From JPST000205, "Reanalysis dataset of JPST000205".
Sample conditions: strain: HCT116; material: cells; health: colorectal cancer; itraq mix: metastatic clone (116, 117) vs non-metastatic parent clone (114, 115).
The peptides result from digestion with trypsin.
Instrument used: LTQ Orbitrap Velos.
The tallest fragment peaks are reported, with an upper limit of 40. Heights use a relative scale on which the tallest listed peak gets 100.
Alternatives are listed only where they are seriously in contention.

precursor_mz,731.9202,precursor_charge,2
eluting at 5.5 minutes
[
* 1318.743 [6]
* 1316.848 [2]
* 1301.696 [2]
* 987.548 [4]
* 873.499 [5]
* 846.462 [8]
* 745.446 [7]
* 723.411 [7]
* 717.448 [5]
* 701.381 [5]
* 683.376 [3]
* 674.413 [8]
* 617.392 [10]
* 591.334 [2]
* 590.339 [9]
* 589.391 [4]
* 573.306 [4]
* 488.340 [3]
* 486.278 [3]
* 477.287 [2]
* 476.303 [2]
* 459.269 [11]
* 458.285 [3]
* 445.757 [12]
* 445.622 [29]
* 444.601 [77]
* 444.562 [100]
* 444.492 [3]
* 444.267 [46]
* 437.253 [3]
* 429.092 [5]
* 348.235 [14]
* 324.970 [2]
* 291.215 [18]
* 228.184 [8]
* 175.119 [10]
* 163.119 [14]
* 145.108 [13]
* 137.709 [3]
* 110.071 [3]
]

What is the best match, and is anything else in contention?
(+144.10)-K(+144.10)AEGAQNQGK(+144.10) [very high, 99%]

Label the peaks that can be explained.
145.108: intact tag, 291.215: y1+, 348.235: y2+, 437.253: b6++, 458.285: y3-H2O+, 459.269: y3-NH3+, 476.303: y3+, 488.340: b2+, 573.306: y4-NH3+, 589.391: a3+, 590.339: y4+, 591.334: y4+ isotope, 617.392: b3+, 674.413: b4+, 701.381: y5-NH3+, 717.448: a5+, 723.411: parent-NH3++, 745.446: b5+, 846.462: y7+, 873.499: b6+, 987.548: b7+

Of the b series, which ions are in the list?
b2, b3, b4, b5, b6 and b7.

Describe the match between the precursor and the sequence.
Since the calculated m/z is 731.9205, the error works out to -0.5 ppm.

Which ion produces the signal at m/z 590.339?
m/z 590.339 is assigned as y4+, that is, the last 4 residues (NQGK), charge 1+.

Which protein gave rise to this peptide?
Ribosome-binding protein 1 (RRBP1, Q9P2E9), residues 261 to 270.